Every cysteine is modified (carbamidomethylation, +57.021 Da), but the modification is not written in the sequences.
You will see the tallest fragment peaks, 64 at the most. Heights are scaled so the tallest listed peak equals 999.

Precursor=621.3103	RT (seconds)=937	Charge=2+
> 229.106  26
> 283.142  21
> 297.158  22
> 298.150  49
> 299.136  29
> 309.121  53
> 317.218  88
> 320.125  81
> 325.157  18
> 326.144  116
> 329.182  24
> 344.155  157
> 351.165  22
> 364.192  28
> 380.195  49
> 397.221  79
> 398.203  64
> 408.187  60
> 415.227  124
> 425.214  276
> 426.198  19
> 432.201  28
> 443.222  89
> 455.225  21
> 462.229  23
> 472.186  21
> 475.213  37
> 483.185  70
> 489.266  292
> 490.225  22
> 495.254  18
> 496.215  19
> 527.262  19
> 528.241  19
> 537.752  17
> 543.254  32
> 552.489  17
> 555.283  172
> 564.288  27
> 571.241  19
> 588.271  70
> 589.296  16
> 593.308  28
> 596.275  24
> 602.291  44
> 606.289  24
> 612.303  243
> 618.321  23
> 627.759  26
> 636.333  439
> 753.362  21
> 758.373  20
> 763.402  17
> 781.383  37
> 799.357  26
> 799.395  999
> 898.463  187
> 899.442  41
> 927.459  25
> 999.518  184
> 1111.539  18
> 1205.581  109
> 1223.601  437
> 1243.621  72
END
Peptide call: GGQTVYFGDIGK, probability 0.99
Modifications: none | Calculated mass: 1240.6088 Da | Precursor mass error: -2.2 ppm | Bonds covered: 7 of 11 | Protein match: Protein SNQ2 (SNQ2, P32568) | Precursor neutral mass: 1240.606 Da
Ions assigned: {"317.218": "y3", "320.125": "FGD internal", "326.144": "b4-H2O", "329.182": "QTV internal", "344.155": "b4", "415.227": "a5", "425.214": "b5-H2O", "426.198": "b5-NH3", "443.222": "b5", "483.185": "YFGD internal", "489.266": "y5", "555.283": "y10-H2O++", "564.288": "y10++", "588.271": "b6-H2O", "606.289": "b6", "612.303": "p-H2O++", "618.321": "y6-H2O", "636.333": "y6", "753.362": "b7", "781.383": "y7-H2O", "799.395": "y7", "898.463": "y8", "999.518": "y9"}

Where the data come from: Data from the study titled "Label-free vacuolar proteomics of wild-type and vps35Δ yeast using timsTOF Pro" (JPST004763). The sample comes from Saccharomyces cerevisiae. Vacuoles were isolated from wild-type and vps35 deletion Saccharomyces cerevisiae grown to stationary phase and analysed by label-free proteomics. The aim was to identify retromer cargoes that accumulate in vacuoles when the retromer subunit Vps35 is missing. Sample conditions: strain: BY4741; material: isolated vacuoles; genotype: vps35 deletion; time: stationary phase. enzyme=trypsin. Which instrument? timsTOF Pro.